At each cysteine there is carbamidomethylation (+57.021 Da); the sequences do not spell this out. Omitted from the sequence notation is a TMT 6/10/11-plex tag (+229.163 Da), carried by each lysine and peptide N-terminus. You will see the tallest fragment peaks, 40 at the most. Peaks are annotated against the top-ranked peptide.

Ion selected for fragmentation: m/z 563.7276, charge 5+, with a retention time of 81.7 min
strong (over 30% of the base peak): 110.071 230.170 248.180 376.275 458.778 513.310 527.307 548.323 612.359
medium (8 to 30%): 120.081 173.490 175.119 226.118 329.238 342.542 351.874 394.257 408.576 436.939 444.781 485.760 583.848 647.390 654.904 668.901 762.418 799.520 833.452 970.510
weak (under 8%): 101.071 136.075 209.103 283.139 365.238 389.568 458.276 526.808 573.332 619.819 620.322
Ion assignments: 376.28 = y(1) +K; 548.32 = y(3) +GD; 647.39 = y(4) +V; 762.42 = y(5) +D; 833.45 = y(6) +A; 970.51 = y(7) +H; 485.76 = y(7)^2+; 394.26 = b(3)^2+ +AKE; 458.78 = b(4)^2+ +E; 527.31 = b(5)^2+ +H; 351.87 = b(5)^3+; 583.85 = b(6)^2+ +L; 389.57 = b(6)^3+; 612.36 = b(7)^2+ +G; 408.58 = b(7)^3+; 668.90 = b(8)^2+ +I; 209.10 = int HA; 226.12 = int PQ; 283.14 = int GPQ; 101.07 = imm Q; 110.07 = imm H; 230.17 = intact tag
Peptide call: AKEEHLGILGPQLHADVGDK
Reliability: secure, 99%
Molecular formula: C117[13C]12H211N30[15N]3O36; Monoisotopic mass: 2813.6008 Da; Bonds covered: 12 of 19; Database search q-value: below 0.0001; Measured neutral mass: 2813.602 Da; Stretches of unproven order: A1-E3, L9-L13, G18-D19

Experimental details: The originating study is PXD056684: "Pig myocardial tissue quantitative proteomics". The biological source of the sample is Sus scrofa domesticus. Sample details: strain: Large White; material: myocardial tissue. The peptides result from digestion with trypsin. Setup: Orbitrap Fusion, HCD.